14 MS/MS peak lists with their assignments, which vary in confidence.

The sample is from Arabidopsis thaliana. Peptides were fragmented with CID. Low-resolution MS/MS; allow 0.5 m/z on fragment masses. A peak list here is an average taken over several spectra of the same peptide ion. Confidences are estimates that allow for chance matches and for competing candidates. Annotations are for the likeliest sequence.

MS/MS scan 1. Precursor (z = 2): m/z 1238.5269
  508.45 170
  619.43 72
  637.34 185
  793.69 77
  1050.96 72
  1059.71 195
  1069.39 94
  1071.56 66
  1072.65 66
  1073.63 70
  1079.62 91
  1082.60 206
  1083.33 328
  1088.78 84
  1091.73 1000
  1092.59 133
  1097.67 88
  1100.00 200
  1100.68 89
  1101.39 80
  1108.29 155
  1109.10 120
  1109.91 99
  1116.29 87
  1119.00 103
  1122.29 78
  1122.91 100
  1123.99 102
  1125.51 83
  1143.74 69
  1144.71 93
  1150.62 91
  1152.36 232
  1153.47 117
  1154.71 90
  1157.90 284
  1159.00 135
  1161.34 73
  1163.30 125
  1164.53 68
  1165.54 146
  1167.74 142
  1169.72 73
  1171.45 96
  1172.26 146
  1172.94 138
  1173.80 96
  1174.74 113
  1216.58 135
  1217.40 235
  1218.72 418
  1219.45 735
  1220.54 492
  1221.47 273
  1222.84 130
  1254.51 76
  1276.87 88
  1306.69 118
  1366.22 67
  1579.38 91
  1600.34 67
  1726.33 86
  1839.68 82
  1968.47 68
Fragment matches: 508.45 b4; 619.43 b5-H2O; 637.34 b5; 1072.65 b10; 1218.72 y10; 1839.68 y17
Peptide: [Dimethyl]-HN[Deamidated]AREFGSSGEGAY[Phospho]GGGQWPFR (30%) / [Dimethyl]-HNAREFGSS[Phospho]GEGAYGGGQ[Deamidated]WPFR (10%) / [Dimethyl]-HNAREFGSSGEGAY[Phospho]GGGQ[Deamidated]WPFR (10%) / [Dimethyl]-HNAREFGS[Phospho]SGEGAYGGGQ[Deamidated]WPFR (5%)

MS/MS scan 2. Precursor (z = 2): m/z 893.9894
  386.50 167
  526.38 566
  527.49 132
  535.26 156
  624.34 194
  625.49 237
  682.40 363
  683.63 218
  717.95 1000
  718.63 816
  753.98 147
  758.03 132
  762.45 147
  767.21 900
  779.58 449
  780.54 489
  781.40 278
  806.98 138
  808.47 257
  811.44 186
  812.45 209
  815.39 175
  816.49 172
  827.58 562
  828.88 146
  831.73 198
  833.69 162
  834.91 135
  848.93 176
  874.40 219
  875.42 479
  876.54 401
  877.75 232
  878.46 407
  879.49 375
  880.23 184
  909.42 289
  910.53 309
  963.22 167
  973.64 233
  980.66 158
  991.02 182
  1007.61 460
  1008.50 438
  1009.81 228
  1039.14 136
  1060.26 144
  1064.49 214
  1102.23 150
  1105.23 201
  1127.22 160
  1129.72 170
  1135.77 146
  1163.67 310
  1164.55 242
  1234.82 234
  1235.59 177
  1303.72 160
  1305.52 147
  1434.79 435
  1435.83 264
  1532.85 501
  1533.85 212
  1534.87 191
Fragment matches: 526.38 y5-H3PO4; 527.49 y5-H3PO4 13C; 535.26 y4-H2O; 624.34 y5; 625.49 y6-H3PO4; 682.40 y7-H3PO4; 717.95 y14-H3PO4++; 718.63 y13++; 762.45 b7-NH3 or y7-H2O; 767.21 y14++; 779.58 b7; 780.54 y7; 781.40 y7 13C; 811.44 y8-H3PO4; 909.42 y8; 910.53 y9-H3PO4; 1007.61 b9; 1008.50 y9; 1135.77 a11; 1163.67 b11; 1164.55 b11 13C; 1234.82 b12; 1303.72 b13-H3PO4; 1434.79 y14-H3PO4; 1532.85 y14; 1533.85 y14 13C
Peptide: [Dimethyl]-LIPSLQVVEGVAS[Phospho]PNK[Dimethyl] (99%)

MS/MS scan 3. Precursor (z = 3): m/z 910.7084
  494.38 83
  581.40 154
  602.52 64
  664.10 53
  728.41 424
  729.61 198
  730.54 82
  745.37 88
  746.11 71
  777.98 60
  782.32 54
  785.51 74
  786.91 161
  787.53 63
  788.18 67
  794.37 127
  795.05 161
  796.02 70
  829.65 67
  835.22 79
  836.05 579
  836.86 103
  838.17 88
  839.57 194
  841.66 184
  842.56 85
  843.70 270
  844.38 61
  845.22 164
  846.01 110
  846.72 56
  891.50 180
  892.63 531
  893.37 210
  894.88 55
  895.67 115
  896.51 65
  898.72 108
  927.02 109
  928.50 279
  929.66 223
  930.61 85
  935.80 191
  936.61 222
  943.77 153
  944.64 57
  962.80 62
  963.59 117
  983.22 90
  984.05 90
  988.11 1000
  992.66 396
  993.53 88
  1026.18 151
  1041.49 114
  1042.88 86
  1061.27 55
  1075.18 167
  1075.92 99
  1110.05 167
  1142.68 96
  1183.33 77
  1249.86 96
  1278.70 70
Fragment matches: 494.38 y4; 581.40 y5; 728.41 y6; 746.11 b13-H3PO4++; 777.98 y20+++; 795.05 b13++; 836.05 y16-H3PO4++; 841.66 y15++ or y7; 845.22 b14++; 928.50 y8; 936.61 b16-H2O++; 1041.49 y9; 1110.05 b19-H2O++; 1142.68 y10
Peptide: [Dimethyl]-Q[Deamidated]IEEHT[Phospho]DSES[Phospho]GGETLSIFSFDGK[Dimethyl] (40%) / [Dimethyl]-Q[Deamidated]IEEHT[Phospho]DS[Phospho]ESGGETLSIFSFDGK[Dimethyl] (30%) / [Dimethyl]-Q[Deamidated]IEEHTDS[Phospho]ES[Phospho]GGETLSIFSFDGK[Dimethyl] (25%)

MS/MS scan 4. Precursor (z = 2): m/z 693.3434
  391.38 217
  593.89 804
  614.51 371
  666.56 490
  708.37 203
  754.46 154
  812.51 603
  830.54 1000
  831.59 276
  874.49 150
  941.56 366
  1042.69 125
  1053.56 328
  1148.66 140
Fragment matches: 614.51 y6; 754.46 b7-H2O; 830.54 y8; 831.59 y8 13C; 1042.69 y10-H2O; 1053.56 b10-H2O
Peptide: Q[Gln->pyro-Glu]ITTETDTPTPAK (60%)

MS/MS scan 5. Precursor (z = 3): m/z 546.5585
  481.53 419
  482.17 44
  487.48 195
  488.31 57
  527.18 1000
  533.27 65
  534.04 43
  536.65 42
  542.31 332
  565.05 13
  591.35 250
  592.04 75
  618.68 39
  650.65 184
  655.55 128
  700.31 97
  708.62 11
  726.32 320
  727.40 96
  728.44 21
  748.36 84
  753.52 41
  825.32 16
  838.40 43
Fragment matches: 542.31 y10-H3PO4++ or y9++; 591.35 y10++; 726.32 b6; 727.40 b6 13C; 748.36 y12++; 825.32 b7
Peptide: [Dimethyl]-NFS[Phospho]PGDVS[Phospho]DREAK[Dimethyl] (90%)

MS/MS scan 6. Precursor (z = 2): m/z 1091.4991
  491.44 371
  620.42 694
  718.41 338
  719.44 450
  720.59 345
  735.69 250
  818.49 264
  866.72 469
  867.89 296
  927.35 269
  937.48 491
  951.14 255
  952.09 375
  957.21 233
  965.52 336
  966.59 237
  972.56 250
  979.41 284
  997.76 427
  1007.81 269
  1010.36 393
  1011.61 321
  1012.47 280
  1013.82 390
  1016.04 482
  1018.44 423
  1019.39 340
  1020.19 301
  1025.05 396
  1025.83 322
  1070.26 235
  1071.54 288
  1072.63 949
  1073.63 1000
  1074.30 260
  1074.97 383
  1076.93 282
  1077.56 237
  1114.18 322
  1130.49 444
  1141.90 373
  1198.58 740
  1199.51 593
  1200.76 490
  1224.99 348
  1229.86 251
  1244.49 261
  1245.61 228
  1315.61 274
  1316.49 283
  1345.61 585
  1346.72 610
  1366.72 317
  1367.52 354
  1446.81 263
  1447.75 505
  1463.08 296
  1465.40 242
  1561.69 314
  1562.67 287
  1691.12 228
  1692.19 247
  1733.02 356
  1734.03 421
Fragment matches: 491.44 y4; 620.42 y5; 718.41 b7-NH3; 719.44 y6; 735.69 b7; 818.49 b8-H2O; 866.72 y7; 867.89 y7 13C; 937.48 y8; 965.52 b9-H2O; 1130.49 b10; 1316.49 b12; 1346.72 y11; 1446.81 b13-NH3; 1447.75 y12; 1734.03 y15
Peptide: [Dimethyl]-AYADGTQTFFN[Deamidated]AFVEAMNR (95%)

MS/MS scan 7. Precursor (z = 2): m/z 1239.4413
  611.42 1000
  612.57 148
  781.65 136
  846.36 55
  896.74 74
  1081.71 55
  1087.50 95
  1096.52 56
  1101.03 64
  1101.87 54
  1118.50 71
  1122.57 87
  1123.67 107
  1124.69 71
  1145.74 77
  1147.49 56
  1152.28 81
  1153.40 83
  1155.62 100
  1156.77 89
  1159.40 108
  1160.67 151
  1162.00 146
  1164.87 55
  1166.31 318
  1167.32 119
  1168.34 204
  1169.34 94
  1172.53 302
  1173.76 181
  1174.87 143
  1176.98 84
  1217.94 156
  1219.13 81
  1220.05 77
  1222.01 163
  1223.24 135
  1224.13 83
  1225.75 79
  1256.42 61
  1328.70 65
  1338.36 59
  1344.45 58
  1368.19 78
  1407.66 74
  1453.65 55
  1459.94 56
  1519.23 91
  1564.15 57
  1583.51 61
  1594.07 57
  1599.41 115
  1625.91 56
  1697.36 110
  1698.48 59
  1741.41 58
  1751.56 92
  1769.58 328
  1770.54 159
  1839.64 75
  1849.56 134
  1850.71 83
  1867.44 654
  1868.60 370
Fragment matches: 611.42 y5; 612.57 y5 13C; 1122.57 y10-H2O; 1168.34 y20++; 1338.36 b11; 1599.41 b14-H3PO4; 1697.36 b14; 1698.48 b14 13C; 1769.58 b16-H3PO4; 1770.54 b16-H3PO4 13C; 1849.56 b16-H2O; 1850.71 b16-H2O 13C; 1867.44 b16; 1868.60 b16 13C
Peptide: [Dimethyl]-DGES[Phospho]GDES[Phospho]EEDDEDGLPPLER (90%)

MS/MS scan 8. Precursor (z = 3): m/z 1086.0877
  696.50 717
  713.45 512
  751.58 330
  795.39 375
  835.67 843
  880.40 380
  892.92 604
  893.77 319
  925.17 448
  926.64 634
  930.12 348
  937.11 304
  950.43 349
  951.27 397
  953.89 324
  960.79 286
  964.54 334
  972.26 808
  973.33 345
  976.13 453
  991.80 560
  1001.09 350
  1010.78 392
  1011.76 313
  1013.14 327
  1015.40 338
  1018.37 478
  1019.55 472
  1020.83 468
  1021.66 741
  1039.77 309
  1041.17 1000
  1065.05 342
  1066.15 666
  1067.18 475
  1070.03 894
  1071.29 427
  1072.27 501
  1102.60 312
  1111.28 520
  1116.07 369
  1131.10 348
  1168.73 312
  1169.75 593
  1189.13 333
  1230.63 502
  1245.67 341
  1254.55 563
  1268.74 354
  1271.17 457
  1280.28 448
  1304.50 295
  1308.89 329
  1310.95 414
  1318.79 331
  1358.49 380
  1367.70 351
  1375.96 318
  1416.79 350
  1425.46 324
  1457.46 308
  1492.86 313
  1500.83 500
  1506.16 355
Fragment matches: 951.27 y16++; 1416.79 b24++
Peptide: [Dimethyl]-ESYLEGDDHDS[Phospho]DDEDDDDAEEQ[Deamidated]VVIHK[Dimethyl] (90%) / [Dimethyl]-ES[Phospho]YLEGDDHDSDDEDDDDAEEQ[Deamidated]VVIHK[Dimethyl] (10%)

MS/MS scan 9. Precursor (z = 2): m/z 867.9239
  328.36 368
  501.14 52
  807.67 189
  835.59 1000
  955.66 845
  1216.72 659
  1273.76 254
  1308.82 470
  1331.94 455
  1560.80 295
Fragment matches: 328.36 b3; 501.14 y5-H2O; 955.66 b9; 1216.72 b11; 1308.82 y12; 1331.94 b12; 1560.80 b15
Peptide: K[Dimethyl]NGVDDQGINFDTGAR (85%)

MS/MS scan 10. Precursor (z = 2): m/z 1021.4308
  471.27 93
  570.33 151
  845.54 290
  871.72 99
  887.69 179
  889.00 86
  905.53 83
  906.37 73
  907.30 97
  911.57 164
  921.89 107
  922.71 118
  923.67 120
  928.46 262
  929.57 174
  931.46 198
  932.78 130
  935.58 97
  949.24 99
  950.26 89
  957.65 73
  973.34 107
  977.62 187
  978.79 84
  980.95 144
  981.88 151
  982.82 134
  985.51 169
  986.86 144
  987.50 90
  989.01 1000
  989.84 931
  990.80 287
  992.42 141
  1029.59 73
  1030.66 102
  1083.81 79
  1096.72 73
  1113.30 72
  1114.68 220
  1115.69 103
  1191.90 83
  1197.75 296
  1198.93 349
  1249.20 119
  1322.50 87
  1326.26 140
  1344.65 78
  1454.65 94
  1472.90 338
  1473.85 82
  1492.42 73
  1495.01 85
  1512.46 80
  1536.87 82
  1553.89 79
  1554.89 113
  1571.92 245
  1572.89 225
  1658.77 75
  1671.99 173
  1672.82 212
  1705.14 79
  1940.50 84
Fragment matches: 471.27 y4; 570.33 y5; 845.54 b7; 911.57 y9-NH3; 928.46 y9; 929.57 y9 13C; 1029.59 y10; 1083.81 y11-NH3; 1096.72 b10-H2O; 1114.68 b10; 1115.69 b10 13C; 1197.75 y12; 1344.65 y13; 1454.65 b14-H2O; 1472.90 b14; 1473.85 b14 13C; 1553.89 b15-H2O; 1554.89 b15-NH3; 1571.92 b15; 1572.89 b15 13C; 1658.77 b16; 1671.99 y16; 1672.82 y16 13C
Peptide: EQLPDDM[Oxidation]PATN[Deamidated]GSVVSDSY (90%)

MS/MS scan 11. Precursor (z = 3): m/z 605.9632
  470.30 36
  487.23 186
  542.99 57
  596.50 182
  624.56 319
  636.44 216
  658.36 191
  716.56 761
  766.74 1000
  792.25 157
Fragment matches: 658.36 y12++; 716.56 y6
Peptide: [Dimethyl]-AS[Phospho]SFIRGGTDQLQTAR (25%) / [Dimethyl]-ASS[Phospho]FIRGGTDQLQTAR (20%) / [Dimethyl]-ASSFIRGGT[Phospho]DQLQTAR (5%)

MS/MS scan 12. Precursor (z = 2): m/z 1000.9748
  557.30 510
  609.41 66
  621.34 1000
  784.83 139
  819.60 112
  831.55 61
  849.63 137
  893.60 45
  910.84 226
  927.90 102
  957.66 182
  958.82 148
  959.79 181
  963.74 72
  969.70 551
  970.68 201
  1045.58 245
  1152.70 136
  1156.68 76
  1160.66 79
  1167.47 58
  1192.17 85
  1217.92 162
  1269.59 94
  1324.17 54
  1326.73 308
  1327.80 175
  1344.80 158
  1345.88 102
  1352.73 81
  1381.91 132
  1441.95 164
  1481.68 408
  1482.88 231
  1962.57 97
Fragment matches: 621.34 y4; 831.55 y6-H2O; 849.63 y6; 1045.58 y8; 1152.70 b11; 1160.66 y9; 1326.73 y11-H2O; 1327.80 y11-H2O 13C; 1344.80 y11; 1345.88 y11 13C; 1352.73 a13
Peptide: E[Glu->pyro-Glu]LAVFDPSDPVLDPM[Oxidation]W[Oxidation]R (90%)

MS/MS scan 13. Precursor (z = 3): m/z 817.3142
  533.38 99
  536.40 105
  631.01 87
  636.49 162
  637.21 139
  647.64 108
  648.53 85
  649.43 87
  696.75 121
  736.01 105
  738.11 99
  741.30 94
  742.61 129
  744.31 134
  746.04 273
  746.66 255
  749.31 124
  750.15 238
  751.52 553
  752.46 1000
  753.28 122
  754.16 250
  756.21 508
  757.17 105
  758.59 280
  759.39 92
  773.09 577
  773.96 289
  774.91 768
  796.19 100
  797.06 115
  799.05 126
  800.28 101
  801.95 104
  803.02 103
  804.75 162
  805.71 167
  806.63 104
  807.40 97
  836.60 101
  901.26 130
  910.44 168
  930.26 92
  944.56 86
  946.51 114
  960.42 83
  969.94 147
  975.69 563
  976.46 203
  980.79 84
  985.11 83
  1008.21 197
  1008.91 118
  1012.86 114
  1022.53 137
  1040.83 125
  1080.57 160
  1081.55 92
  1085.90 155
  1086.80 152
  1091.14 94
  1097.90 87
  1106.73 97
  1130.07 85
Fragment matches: 533.38 y5; 536.40 b5; 649.43 b6; 901.26 y15++; 910.44 b16-H3PO4++; 944.56 y8
Peptide: [Dimethyl]-ISGHIIDDDDS[Phospho]DDS[Phospho]EDGSLTR (75%)

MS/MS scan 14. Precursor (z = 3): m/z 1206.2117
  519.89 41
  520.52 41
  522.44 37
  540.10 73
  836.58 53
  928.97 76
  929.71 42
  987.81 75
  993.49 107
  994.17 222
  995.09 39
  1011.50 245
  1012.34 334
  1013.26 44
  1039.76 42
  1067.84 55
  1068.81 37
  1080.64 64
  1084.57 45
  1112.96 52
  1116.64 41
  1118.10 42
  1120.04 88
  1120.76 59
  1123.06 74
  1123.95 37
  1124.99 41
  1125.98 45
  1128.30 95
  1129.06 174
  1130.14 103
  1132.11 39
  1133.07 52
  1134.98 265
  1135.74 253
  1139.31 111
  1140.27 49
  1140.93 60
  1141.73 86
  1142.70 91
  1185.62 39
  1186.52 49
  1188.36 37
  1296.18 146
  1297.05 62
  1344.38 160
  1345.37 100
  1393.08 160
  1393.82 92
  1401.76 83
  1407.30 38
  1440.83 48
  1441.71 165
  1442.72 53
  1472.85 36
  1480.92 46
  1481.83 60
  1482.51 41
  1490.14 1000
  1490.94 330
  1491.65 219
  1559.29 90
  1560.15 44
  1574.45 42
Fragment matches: 540.10 b5-H3PO4; 994.17 y26+++; 1012.34 y16++; 1039.76 y8; 1296.18 y22++; 1393.08 y24++; 1441.71 y25++; 1490.14 y26++ or b27-H3PO4++
Peptide: [Dimethyl]-STS[Phospho]SS[Phospho]PPPPPPSSSLPQQEQ[Deamidated]EQDQ[Deamidated]QQLPLRR (20%) / [Dimethyl]-S[Phospho]TSSS[Phospho]PPPPPPSSSLPQQEQ[Deamidated]EQDQ[Deamidated]QQLPLRR (15%) / [Dimethyl]-ST[Phospho]SSS[Phospho]PPPPPPSSSLPQQEQ[Deamidated]EQDQ[Deamidated]QQLPLRR (10%) / [Dimethyl]-STSS[Phospho]S[Phospho]PPPPPPSSSLPQQEQ[Deamidated]EQDQ[Deamidated]QQLPLRR (10%)